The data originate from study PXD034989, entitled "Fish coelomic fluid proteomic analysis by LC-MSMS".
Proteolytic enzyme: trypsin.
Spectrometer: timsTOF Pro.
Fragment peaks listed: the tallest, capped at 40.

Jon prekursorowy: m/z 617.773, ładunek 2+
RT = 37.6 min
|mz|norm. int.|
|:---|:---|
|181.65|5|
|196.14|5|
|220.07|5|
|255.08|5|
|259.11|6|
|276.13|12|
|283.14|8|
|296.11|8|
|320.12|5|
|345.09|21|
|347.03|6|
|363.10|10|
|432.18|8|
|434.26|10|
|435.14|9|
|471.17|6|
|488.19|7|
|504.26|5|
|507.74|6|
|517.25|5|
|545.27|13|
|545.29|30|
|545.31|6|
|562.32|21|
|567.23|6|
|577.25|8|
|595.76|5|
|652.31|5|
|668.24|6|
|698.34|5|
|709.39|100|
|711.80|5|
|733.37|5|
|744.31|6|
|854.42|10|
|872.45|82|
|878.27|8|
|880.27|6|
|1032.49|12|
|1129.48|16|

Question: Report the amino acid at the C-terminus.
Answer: Lysine, K.

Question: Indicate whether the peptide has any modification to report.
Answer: Yes. To report: carbamidomethylation on C3.

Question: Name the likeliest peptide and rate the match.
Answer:
- DSC[Carbamidomethyl]YFQSSIK [near certain, 99%]

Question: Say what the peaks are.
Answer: y6 = 709.39, y7 = 872.45, y5-NH3 = 545.29, b3-H2O = 345.09, y5 = 562.32, y8 = 1032.49, int FQ = 276.13, b3 = 363.10, y4 = 434.26, int C[Carbamidomethyl]YF = 471.17